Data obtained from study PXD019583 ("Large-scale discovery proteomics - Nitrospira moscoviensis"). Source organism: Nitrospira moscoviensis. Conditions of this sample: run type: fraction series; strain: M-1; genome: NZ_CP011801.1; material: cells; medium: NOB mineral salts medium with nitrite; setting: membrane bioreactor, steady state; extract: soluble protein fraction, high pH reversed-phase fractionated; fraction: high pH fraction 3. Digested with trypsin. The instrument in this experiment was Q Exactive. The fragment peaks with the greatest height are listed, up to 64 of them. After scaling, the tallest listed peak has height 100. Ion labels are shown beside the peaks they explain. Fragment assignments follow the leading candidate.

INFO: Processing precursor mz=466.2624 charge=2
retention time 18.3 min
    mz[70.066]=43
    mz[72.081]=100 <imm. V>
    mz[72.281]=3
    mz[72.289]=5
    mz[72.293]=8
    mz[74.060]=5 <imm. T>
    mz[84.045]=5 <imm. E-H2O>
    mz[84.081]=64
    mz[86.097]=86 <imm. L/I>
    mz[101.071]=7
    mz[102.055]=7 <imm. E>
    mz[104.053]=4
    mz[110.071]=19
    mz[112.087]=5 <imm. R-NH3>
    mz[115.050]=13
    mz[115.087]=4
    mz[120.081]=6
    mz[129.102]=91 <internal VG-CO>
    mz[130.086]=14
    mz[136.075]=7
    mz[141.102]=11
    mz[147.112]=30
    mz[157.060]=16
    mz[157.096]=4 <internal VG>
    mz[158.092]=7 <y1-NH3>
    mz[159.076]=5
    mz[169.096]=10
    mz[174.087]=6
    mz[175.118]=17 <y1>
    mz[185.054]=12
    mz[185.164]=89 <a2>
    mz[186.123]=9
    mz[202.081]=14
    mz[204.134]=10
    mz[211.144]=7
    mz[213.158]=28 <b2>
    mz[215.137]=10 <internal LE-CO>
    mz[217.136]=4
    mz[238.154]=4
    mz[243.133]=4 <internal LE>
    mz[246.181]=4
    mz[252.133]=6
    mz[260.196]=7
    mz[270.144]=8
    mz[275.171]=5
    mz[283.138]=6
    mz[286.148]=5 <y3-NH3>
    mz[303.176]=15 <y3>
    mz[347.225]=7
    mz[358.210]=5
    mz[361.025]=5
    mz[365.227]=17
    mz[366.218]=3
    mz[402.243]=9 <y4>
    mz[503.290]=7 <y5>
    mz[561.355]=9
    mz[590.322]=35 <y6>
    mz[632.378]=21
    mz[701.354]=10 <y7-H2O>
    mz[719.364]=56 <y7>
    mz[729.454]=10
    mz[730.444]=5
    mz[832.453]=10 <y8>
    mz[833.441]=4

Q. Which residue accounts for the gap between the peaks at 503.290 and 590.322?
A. The two peaks differ by 87.032; this matches serine (S), residue mass 87.032.

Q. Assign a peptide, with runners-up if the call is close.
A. VLESTVGAR
Estimated confidence: almost certain

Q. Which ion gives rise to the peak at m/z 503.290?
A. mz=503.290; ion=y5; description=the last 5 residues (TVGAR), charge 1+

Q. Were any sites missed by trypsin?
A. It has none.

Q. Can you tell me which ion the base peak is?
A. That's imm. V at m/z 72.081, in other words the immonium ion of valine.

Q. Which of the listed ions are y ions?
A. y1, y3, y4, y5, y6, y7 and y8.